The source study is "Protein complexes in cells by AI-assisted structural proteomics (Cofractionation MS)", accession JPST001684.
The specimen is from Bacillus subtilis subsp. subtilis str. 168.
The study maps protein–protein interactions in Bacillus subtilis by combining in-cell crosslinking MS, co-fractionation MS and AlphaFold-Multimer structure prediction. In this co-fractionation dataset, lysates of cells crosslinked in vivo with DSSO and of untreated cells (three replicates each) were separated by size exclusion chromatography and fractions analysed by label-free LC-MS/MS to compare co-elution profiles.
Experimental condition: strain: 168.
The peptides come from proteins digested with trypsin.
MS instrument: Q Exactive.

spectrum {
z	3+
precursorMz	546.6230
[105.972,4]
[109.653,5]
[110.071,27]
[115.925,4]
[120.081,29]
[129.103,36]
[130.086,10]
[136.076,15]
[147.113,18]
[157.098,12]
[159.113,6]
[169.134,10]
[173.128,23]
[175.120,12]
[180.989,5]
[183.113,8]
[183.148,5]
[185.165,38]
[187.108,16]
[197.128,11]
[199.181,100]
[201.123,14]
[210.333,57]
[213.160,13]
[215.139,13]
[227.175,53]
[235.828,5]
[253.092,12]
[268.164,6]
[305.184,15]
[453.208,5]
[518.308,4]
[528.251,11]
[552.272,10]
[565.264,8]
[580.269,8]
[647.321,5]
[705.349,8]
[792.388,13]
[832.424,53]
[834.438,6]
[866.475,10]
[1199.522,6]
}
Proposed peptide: ILVIDDHPAVMEGTK
Estimated confidence: 90%
Modified residues: none; Formula: C72H120N18O23S; Calculated monoisotopic mass: 1636.8494 Da; Precursor error: -1.4 ppm; Intensity explained: 46%; Bonds covered: 5 of 14; Protein: Transcriptional regulatory protein ComA (comA, P14204); Neutral mass: 1636.847 Da; Order not shown by the fragments: V3-H7, P8-V10, M11-E12, G13-T14
Annotation: {"199.181": "a2", "832.424": "y8", "227.175": "b2", "129.103": "y1-H2O", "110.071": "imm(H)", "147.113": "y1", "305.184": "y3", "528.251": "PAVME internal", "130.086": "y1-NH3", "565.264": "y5", "268.164": "PAV internal"}